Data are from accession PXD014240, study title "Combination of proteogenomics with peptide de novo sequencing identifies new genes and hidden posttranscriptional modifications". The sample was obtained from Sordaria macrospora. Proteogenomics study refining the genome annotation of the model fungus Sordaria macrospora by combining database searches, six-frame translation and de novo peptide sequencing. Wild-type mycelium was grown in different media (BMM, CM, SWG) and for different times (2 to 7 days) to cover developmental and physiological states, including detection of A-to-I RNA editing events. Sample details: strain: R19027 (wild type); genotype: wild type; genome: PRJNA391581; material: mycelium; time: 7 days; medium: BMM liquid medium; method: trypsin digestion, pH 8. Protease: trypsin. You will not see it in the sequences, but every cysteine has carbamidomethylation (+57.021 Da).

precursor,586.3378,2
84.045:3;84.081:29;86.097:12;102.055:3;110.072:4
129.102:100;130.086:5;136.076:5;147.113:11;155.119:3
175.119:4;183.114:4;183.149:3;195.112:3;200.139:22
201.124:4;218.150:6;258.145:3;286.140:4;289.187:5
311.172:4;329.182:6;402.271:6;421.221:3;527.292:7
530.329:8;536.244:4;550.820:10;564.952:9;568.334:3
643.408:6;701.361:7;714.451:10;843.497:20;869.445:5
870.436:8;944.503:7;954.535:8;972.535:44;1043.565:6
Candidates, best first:
  AKEEAIQLAAK | 99%
Modifications: none | Precursor mass error: +0.2 ppm | Cleavages seen: 10 of 10 | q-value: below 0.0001 | Species: Sordaria macrospora | Measured neutral mass: 1170.661 Da
Matched peaks: 147.113 [y1+], 218.150 [y2+], 289.187 [y3+], 402.271 [y4+], 530.329 [y5+], 643.408 [y6+], 714.451 [y7+], 843.497 [y8+], 972.535 [y9+], 550.820 [y10++], 200.139 [b2+], 329.182 [b3+], 129.102 [y1-H2O+], 130.086 [y1-NH3+], 201.124 [y2-NH3+], 183.114 [b2-NH3+], 311.172 [b3-H2O+], 258.145 [KE internal], 84.045 [Imm-E-H2O], 84.081 [Imm-K-NH3], 86.097 [Imm-L/I], 102.055 [Imm-E]